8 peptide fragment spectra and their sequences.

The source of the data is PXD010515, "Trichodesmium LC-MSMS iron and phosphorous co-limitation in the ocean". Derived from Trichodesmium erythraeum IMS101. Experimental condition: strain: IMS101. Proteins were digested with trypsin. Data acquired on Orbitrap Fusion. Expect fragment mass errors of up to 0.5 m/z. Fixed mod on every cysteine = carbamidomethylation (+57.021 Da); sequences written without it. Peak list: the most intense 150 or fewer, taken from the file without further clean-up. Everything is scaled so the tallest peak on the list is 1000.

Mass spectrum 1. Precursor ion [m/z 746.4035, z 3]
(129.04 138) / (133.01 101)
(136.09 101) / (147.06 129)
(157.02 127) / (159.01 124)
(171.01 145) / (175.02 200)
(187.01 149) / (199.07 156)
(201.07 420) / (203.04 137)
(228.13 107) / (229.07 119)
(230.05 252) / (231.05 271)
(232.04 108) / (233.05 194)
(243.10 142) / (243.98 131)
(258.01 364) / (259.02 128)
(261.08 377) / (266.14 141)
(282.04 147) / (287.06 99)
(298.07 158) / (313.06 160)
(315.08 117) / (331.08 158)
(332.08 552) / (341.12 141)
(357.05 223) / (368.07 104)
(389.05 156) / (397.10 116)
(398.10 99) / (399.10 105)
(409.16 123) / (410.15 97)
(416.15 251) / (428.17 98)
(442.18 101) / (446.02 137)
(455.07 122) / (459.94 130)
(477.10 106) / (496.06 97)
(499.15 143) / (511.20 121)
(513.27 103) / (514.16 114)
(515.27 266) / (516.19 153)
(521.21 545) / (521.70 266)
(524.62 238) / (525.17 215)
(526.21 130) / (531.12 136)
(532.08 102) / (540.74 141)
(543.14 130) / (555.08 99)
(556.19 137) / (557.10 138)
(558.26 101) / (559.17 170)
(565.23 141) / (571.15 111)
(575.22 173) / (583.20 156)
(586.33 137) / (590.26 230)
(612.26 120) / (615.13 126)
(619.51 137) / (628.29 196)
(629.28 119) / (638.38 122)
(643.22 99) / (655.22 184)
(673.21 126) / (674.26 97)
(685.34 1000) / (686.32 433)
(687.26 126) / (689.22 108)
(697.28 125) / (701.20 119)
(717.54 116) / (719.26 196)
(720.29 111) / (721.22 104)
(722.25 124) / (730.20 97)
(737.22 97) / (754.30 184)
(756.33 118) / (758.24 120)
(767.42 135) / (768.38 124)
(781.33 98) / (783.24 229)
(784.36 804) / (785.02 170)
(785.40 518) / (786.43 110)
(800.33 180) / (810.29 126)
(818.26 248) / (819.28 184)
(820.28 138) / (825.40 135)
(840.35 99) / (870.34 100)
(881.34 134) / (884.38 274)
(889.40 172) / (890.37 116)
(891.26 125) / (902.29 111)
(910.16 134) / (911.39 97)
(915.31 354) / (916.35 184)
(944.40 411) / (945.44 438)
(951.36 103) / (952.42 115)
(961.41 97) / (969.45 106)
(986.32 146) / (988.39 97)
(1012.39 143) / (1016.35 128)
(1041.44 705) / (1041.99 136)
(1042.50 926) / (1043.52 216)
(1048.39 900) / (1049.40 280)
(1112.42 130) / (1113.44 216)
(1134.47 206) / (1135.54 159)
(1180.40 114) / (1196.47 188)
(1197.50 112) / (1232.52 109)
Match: DISENLKDPLAPCVGLVLQR (99%)
Mods: only the fixed ones
Precursor error: +0.1 ppm
Bonds covered: 15 of 19
Organism: Trichodesmium erythraeum
Neutral mass: 2236.189 Da
Annotation: 685.34 [y6], 784.36 [y7], 1041.44 [y9], 521.21 [y9(2+)], 686.32 [y6 M+1], 201.07 [a2], 944.40 [y8], 258.01 [y4(2+)], 915.31 [b8], 515.27 [y4], 416.15 [y3], 783.24 [b7-NH3 or y14(2+)], 175.02 [y1], 719.26 [y13(2+)], 628.29 [y5], 1196.47 [b11], 916.35 [b8 M+1], 655.22 [b6-NH3], 800.33 [b7], 559.17 [b5], 298.07 [b3-H2O], 1012.39 [b9], 1112.42 [y10], 157.02 [y1-H2O], 229.07 [b2], 1197.50 [b11 M+1], 399.10 [y3-NH3], 961.41 [y17(2+)]

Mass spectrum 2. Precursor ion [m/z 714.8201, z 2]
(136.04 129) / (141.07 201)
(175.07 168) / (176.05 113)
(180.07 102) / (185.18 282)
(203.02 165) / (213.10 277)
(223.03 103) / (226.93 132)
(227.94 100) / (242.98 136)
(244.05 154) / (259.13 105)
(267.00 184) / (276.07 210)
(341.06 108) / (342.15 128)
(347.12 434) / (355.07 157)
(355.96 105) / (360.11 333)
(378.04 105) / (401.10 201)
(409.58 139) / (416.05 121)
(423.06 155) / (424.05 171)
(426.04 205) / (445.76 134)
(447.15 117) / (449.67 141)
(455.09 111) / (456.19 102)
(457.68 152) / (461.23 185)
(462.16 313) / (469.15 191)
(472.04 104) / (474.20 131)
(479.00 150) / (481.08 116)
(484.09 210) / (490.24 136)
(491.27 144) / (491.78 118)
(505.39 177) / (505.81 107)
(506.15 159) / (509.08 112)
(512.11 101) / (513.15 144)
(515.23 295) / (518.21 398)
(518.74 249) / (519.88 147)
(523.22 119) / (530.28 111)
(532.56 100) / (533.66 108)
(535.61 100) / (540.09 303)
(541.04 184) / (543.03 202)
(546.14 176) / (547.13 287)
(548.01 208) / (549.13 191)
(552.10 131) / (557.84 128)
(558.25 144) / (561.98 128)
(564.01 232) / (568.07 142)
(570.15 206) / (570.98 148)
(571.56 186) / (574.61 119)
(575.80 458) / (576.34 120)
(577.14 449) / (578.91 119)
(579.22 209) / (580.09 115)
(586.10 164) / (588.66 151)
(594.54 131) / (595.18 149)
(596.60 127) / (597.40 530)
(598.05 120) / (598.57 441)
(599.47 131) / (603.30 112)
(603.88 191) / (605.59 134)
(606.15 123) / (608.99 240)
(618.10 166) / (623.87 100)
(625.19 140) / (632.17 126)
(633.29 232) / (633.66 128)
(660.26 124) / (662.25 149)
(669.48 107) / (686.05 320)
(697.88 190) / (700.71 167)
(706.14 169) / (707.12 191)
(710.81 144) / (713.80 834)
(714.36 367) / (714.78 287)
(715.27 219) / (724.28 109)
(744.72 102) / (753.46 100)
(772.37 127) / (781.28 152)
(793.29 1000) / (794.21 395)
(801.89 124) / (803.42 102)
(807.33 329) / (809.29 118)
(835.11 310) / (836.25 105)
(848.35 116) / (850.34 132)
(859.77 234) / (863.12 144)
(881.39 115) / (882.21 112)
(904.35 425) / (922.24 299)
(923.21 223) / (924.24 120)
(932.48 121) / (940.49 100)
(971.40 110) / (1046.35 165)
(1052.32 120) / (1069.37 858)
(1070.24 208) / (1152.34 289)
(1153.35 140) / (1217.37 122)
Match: VLM[+15.9949]FESEDDATR (99%)
Mods: oxidation on M3
Precursor error: +1.2 ppm
Bonds covered: 9 of 11
Organism: Trichodesmium erythraeum
Neutral mass: 1427.626 Da
Annotation: 793.29 [y7], 1069.37 [y9], 577.14 [y5], 347.12 [y3], 794.21 [y7 M+1], 360.11 [b3], 462.16 [y4], 922.24 [y8], 185.18 [a2], 213.10 [b2], 923.21 [y8 M+1], 276.07 [y2], 1070.24 [y9 M+1], 175.07 [y1], 342.15 [b3-H2O]

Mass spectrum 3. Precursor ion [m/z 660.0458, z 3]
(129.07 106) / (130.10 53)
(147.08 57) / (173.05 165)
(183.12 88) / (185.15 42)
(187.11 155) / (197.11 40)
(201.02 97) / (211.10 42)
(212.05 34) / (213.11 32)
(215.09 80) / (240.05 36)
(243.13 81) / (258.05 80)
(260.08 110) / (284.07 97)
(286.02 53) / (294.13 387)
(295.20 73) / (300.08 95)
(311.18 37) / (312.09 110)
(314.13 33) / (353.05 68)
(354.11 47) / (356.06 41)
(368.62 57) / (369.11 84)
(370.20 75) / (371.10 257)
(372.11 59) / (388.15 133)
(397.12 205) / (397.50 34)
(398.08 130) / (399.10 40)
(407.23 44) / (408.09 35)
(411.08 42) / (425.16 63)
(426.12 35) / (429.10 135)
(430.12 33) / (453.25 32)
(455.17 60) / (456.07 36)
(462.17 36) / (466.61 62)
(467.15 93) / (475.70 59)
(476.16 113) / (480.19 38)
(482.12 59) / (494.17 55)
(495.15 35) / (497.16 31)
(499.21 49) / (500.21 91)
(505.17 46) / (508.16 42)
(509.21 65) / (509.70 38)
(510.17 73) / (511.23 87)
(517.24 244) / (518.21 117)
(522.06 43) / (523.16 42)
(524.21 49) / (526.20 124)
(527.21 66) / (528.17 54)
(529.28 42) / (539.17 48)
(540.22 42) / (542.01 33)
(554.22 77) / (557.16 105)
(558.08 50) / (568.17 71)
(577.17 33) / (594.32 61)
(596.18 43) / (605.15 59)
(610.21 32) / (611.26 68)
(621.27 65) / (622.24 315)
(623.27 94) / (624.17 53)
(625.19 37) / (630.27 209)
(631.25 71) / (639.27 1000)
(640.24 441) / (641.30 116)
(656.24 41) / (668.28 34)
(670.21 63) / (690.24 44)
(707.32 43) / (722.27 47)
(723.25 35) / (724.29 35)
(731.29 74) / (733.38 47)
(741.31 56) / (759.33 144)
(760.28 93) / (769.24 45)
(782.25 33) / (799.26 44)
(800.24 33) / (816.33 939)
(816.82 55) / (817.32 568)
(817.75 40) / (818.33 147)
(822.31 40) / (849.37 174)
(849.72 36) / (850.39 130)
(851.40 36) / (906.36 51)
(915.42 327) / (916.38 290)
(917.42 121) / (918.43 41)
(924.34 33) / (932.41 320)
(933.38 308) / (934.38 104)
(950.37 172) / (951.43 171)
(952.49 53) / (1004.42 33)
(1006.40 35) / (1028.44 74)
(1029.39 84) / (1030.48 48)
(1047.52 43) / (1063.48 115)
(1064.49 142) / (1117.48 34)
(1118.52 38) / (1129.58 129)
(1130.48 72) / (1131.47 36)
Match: KNPDALPITLVGEIEQLK (99%)
Mods: none
Precursor error: +0.5 ppm
Bonds covered: 14 of 17
Organism: Trichodesmium erythraeum
Neutral mass: 1977.116 Da
Annotation: 639.27 [b6], 816.33 [y7], 640.24 [b6 M+1], 915.42 [y8], 932.41 [b9-H2O], 622.24 [y11(2+) or b6-NH3], 371.10 [y3-NH3], 517.24 [y4], 630.27 [y5], 849.37 [b8], 950.37 [b9], 759.33 [y6], 388.15 [y3], 1129.58 [y10], 526.20 [b5], 1063.48 [b10], 476.16 [b9(2+)], 312.09 [a3], 260.08 [y2], 129.07 [y1-H2O], 500.21 [y4-NH3], 369.11 [b7(2+)], 243.13 [b2 or y2-NH3], 215.09 [a2], 1028.44 [y9], 1130.48 [y10 M+1], 631.25 [y5 M+1], 455.17 [b4], 372.11 [y3-NH3 M+1], 147.08 [y1], 741.31 [y6-H2O], 499.21 [y4-H2O], 508.16 [b5-H2O]

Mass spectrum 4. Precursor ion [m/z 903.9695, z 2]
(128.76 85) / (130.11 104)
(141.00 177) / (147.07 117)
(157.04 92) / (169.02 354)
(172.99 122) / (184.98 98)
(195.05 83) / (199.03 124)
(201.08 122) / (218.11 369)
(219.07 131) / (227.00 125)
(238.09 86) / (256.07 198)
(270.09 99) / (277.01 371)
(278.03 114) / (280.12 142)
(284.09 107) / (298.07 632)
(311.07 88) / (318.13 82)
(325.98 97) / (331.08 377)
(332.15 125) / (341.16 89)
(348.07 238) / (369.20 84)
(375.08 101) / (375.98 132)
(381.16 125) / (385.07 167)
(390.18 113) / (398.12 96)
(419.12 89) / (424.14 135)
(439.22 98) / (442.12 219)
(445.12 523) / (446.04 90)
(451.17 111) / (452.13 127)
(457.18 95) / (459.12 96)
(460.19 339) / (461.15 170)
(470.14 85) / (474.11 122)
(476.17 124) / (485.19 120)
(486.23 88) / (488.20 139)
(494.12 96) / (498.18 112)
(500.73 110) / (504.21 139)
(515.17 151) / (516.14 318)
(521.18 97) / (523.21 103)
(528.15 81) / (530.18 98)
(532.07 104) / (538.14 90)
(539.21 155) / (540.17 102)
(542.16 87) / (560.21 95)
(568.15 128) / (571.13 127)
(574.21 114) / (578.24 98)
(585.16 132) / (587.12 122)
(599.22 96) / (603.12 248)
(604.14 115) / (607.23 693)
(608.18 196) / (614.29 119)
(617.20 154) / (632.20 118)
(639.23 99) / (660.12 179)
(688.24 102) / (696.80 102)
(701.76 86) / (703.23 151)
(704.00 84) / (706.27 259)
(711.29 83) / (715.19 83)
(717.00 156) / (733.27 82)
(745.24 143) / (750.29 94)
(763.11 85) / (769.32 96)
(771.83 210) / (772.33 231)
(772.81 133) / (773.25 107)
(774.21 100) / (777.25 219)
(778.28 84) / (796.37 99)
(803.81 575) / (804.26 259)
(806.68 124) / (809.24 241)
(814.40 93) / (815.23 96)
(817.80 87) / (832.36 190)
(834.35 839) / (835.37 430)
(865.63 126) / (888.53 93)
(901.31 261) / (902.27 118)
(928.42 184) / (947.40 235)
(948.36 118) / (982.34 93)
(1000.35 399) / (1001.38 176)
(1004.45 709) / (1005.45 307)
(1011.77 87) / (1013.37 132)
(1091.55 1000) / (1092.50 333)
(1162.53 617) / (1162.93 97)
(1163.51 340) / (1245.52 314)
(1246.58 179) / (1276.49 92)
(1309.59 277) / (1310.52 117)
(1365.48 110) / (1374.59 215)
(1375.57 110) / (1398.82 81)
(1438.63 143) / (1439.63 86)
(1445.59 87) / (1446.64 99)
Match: ISPAEM[+15.9949]ASGLGAVFELAK (99%)
Mods: oxidation on M6
Precursor error: +0.6 ppm
Bonds covered: 16 of 17
Organism: Trichodesmium erythraeum
Neutral mass: 1805.924 Da
Annotation: 1091.55 [y11], 834.35 [y8], 1004.45 [y10], 607.23 [y5], 298.07 [b3], 1162.53 [y12], 803.81 [y16(2+)], 835.37 [y8 M+1], 331.08 [y3], 218.11 [y2], 460.19 [y4], 1092.50 [y11 M+1], 1005.45 [y10 M+1], 1309.59 [y13], 706.27 [y6], 947.40 [y9], 777.25 [y7], 442.12 [y4-H2O], 608.18 [y5 M+1], 617.20 [a6], 1438.63 [y14], 280.12 [b3-H2O], 172.99 [a2], 201.08 [b2], 948.36 [y9 M+1], 1310.52 [y13 M+1], 147.07 [y1], 498.18 [b5], 688.24 [a7], 270.09 [a3], 341.16 [a4], 1439.63 [y14 M+1], 470.14 [a5], 778.28 [y7 M+1], 369.20 [b4]

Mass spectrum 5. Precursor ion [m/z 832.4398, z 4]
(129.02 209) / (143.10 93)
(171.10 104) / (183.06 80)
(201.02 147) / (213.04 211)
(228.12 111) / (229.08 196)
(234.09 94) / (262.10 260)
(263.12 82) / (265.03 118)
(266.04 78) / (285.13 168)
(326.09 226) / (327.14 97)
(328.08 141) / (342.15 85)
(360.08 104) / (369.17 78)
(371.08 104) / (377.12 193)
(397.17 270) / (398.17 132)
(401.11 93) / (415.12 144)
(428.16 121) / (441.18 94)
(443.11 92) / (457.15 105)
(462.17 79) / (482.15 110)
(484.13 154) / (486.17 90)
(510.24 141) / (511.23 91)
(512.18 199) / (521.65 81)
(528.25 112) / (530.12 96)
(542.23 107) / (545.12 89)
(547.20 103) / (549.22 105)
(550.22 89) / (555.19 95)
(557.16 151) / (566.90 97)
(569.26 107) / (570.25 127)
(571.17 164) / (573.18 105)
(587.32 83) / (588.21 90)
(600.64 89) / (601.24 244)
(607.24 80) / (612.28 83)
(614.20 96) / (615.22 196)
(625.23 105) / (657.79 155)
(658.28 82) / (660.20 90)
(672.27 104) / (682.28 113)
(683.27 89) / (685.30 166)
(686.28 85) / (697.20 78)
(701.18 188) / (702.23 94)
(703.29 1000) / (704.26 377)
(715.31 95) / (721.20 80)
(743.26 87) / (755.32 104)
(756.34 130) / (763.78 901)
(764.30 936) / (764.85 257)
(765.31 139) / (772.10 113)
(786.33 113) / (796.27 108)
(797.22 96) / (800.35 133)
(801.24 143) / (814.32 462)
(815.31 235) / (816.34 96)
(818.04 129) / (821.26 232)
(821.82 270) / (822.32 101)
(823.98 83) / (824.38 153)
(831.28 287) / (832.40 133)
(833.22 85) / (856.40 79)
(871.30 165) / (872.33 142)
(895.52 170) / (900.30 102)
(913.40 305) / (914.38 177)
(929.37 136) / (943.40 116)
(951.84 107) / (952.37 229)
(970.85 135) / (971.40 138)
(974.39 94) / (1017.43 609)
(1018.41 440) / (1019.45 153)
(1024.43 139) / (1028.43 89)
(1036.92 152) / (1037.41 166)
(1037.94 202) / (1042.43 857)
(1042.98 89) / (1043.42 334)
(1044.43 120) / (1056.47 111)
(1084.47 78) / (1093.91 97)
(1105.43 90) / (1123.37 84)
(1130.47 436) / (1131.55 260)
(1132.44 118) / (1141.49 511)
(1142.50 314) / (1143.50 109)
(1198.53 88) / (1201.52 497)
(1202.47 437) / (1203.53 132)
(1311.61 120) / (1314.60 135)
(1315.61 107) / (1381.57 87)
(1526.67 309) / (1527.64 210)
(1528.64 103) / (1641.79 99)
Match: LKADADSLVEVLGLNFDPDIAIGEKPGSSLDK (99%)
Mods: none
Precursor error: +0.2 ppm
Bonds covered: 20 of 31
Organism: Trichodesmium erythraeum
Neutral mass: 3325.730 Da
Annotation: 703.29 [y7], 764.30 [y15(2+)], 1042.43 [b10], 1017.43 [y10], 1141.49 [b11], 1201.52 [y12], 814.32 [b8], 1018.41 [y10 M+1], 1202.47 [y12 M+1], 1130.47 [y11], 704.26 [y7 M+1], 1142.50 [b11 M+1], 1526.67 [y15], 913.40 [b9], 1131.55 [y11 M+1], 262.10 [y2], 815.31 [b8 M+1], 821.26 [y16(2+)], 1527.64 [y15 M+1], 129.02 [y1-H2O], 701.18 [b7], 914.38 [b9 M+1], 285.13 [a3], 571.17 [b11(2+)], 1036.92 [y20(2+)], 1024.43 [b10-H2O], 1314.60 [y13], 428.16 [b4], 1311.61 [b13], 786.33 [a8], 482.15 [b5-NH3], 796.27 [b8-H2O], 951.84 [y18(2+)], 1315.61 [y13 M+1], 549.22 [y5], 457.15 [b9(2+)], 1641.79 [y16], 614.20 [b6], 702.23 [b7 M+1], 588.21 [y6-H2O], 521.65 [b10(2+)], 462.17 [y4], 1084.47 [y21-H2O(2+)]

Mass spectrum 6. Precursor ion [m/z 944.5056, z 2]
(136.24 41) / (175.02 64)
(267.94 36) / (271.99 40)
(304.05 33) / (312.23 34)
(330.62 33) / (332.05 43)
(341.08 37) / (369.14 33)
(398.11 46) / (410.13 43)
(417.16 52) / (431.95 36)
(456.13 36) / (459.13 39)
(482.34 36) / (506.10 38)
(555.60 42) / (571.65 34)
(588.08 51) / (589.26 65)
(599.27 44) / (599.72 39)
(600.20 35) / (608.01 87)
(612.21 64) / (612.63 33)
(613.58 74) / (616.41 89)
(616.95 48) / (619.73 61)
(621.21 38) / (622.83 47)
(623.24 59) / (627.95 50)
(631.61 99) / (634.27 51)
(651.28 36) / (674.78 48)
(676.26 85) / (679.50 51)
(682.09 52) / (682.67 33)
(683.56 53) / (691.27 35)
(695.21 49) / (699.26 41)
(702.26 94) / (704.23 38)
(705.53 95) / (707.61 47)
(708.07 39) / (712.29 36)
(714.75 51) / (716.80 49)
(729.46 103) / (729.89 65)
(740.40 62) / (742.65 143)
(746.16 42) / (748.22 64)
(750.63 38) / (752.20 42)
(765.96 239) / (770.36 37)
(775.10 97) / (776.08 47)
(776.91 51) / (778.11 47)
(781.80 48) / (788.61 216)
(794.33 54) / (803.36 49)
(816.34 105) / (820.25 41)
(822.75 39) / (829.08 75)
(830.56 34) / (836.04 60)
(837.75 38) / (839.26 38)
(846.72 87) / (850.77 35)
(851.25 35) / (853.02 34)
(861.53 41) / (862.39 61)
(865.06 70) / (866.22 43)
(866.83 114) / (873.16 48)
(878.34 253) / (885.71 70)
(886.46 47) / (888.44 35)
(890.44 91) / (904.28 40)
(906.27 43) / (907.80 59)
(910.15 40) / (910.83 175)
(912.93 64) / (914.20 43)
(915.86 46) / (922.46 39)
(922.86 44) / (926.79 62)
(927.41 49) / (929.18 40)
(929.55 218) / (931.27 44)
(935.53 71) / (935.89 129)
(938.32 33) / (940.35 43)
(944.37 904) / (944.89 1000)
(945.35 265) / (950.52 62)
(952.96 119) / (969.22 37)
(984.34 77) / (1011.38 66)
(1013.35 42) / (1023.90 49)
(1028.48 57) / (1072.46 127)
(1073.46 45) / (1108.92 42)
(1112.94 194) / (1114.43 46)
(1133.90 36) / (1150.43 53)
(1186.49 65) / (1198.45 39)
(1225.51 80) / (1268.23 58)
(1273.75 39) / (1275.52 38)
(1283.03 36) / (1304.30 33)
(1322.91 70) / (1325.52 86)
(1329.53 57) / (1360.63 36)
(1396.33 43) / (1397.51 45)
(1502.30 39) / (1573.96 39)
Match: LTLFAGTRPDNIGVNSGR (90%)
Mods: none
Precursor error: +0.2 ppm
Bonds covered: 7 of 17
Organism: Trichodesmium erythraeum
Neutral mass: 1886.997 Da
Annotation: 1072.46 [b10], 816.34 [y8], 702.26 [y7], 935.53 [precursor-H2O(2+)], 1186.49 [b11], 589.26 [y6], 175.02 [y1], 1028.48 [y10], 1073.46 [b10 M+1], 931.27 [y9], 940.35 [b9-NH3], 704.23 [b7]

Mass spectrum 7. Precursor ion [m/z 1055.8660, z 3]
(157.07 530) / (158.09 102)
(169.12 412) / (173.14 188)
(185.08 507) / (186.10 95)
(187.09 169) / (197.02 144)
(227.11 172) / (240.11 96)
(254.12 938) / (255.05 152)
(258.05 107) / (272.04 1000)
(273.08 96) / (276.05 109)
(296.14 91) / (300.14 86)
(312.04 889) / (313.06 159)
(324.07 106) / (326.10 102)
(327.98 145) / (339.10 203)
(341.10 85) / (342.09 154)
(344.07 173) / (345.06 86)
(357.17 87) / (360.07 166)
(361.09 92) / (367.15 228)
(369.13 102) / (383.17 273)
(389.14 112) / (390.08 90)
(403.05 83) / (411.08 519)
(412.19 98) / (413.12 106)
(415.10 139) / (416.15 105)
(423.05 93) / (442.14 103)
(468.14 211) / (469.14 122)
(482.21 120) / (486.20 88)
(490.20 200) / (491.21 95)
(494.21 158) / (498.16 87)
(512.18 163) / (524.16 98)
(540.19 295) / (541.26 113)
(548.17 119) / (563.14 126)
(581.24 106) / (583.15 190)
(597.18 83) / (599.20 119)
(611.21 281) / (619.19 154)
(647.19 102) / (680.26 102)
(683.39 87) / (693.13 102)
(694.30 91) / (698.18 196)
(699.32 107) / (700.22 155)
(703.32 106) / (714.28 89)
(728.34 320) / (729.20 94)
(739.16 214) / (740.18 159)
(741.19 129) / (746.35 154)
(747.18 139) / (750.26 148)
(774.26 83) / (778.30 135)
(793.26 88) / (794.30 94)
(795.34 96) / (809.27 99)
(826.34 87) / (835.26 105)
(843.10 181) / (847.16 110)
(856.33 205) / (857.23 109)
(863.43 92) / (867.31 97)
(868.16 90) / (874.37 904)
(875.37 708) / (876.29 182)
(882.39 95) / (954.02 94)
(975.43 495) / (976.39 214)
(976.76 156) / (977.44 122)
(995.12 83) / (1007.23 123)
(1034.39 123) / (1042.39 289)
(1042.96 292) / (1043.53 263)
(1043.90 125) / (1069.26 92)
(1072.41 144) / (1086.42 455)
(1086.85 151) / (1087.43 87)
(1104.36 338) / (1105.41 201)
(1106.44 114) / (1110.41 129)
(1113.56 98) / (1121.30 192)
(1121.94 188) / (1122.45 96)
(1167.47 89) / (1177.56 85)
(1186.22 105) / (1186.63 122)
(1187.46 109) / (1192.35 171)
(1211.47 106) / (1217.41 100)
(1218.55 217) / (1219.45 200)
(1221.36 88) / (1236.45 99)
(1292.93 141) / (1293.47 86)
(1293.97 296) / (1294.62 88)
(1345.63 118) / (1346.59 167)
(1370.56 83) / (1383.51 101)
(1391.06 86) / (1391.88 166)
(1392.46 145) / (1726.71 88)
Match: AISLPVDVEASPFDTYDKLETPGTETIEK (99%)
Mods: none
Precursor error: +3.4 ppm
Bonds covered: 16 of 28
Organism: Trichodesmium erythraeum
Neutral mass: 3164.576 Da
Annotation: 272.04 [b3], 254.12 [b3-H2O], 874.37 [y8], 157.07 [a2], 185.08 [b2], 975.43 [y9], 1086.42 [y19(2+)], 1104.36 [y10], 1042.39 [y18(2+)], 367.15 [b4-H2O], 976.39 [y9 M+1], 1105.41 [y10 M+1], 490.20 [y4], 619.19 [y5], 482.21 [b5], 1345.63 [y12], 389.14 [y3], 276.05 [y2], 258.05 [y2-H2O], 581.24 [b6], 703.32 [y6-NH3], 1186.22 [y21(2+) or b22-H2O(2+)], 795.34 [b8], 1391.06 [y25(2+)]

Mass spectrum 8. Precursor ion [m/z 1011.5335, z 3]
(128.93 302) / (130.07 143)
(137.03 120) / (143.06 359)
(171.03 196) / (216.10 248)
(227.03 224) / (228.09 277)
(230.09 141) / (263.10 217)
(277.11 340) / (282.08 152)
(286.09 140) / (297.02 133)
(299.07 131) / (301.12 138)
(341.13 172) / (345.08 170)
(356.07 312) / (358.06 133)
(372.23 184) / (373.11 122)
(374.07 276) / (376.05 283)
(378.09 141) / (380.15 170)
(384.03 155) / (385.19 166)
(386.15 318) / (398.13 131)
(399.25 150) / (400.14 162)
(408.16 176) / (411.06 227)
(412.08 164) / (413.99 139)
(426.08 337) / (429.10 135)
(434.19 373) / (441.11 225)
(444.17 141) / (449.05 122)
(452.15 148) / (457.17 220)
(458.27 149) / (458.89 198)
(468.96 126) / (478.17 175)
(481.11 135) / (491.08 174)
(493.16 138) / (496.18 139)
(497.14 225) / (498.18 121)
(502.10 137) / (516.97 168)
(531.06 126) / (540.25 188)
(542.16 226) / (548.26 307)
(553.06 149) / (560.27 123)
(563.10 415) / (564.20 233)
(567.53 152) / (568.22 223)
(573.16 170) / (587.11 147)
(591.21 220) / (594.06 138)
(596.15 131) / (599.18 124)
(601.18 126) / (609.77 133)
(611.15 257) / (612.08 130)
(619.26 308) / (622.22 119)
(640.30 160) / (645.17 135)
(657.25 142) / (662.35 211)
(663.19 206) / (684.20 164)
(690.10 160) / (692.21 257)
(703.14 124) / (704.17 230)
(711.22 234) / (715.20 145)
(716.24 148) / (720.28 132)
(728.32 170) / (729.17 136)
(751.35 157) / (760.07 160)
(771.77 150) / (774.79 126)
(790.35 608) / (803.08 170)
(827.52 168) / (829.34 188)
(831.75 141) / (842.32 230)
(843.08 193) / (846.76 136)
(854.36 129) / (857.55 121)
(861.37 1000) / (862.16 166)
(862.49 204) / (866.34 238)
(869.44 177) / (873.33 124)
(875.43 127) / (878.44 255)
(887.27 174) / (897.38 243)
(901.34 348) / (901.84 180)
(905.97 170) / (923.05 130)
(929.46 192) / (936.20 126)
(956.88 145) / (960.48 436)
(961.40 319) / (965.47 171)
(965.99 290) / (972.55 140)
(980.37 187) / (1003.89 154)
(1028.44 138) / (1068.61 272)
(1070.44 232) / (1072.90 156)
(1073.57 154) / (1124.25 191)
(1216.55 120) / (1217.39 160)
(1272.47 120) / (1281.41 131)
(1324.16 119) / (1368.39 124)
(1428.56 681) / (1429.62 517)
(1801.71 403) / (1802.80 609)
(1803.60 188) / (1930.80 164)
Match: GLNTGADVYIVKPFEPEELVAQVESSLK (90%)
Mods: none
Precursor error: +1.1 ppm
Bonds covered: 13 of 27
Organism: Trichodesmium erythraeum
Neutral mass: 3031.579 Da
Annotation: 861.37 [y8], 1428.56 [y13], 790.35 [y7], 1429.62 [y13 M+1], 960.48 [y9], 563.10 [y5], 1801.71 [y16], 434.19 [y4], 143.06 [a2], 901.34 [y16(2+)], 426.08 [b5-NH3], 961.40 [y9 M+1], 386.15 [b4], 128.93 [y1-H2O], 711.22 [b8-NH3], 497.14 [b6-NH3], 662.35 [y6], 171.03 [b2], 980.37 [b18(2+)], 965.47 [y17(2+)], 728.32 [b8], 803.08 [b15(2+)], 1073.57 [y10], 496.18 [b6-H2O], 601.18 [a7], 873.33 [b9-H2O], 1324.16 [y24(2+)]